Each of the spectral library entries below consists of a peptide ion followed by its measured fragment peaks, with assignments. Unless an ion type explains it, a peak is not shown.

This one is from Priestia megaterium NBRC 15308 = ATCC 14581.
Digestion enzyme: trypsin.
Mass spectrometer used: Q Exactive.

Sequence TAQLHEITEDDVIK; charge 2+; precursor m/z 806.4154
  129.102 = 76 <y1-H2O>
  130.086 = 68 <y1-NH3>
  145.097 = 49 <a2>
  147.113 = 100 <y1>
  173.092 = 39 <b2>
  260.196 = 39 <y2>
  301.150 = 57 <b3>
  359.266 = 18 <y3>
  362.182 = 22 <LHE-H2O internal>
  380.193 = 43 <LHE internal>
  461.151 = 29 <TEDD internal>
  474.292 = 46 <y4>
  523.301 = 30 <a5>
  551.291 = 13 <b5>
  599.801 = 15 <y10^2>
  680.335 = 55 <b6>
  793.420 = 32 <b7>
  819.406 = 33 <y7>
  932.489 = 36 <y8>
  1198.583 = 15 <y10>
Match probability: 0.99

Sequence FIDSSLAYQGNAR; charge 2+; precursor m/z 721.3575
  120.081 = 100 <F immonium>
  136.076 = 26 <Y immonium>
  158.092 = 4 <y1-NH3>
  175.119 = 16 <y1>
  203.066 = 9 <DS internal>
  233.165 = 85 <a2>
  261.160 = 11 <b2>
  292.129 = 2 <YQ internal>
  343.171 = 3 <y3-NH3>
  376.183 = 6 <b3>
  400.191 = 2 <y4-NH3>
  417.220 = 20 <y4>
  528.253 = 5 <y5-NH3>
  545.276 = 9 <y5>
  708.342 = 39 <y6>
  779.379 = 50 <y7>
  892.461 = 23 <y8>
  979.485 = 11 <y9>
  1066.517 = 9 <y10>
  1181.545 = 17 <y11>
Match probability: 0.99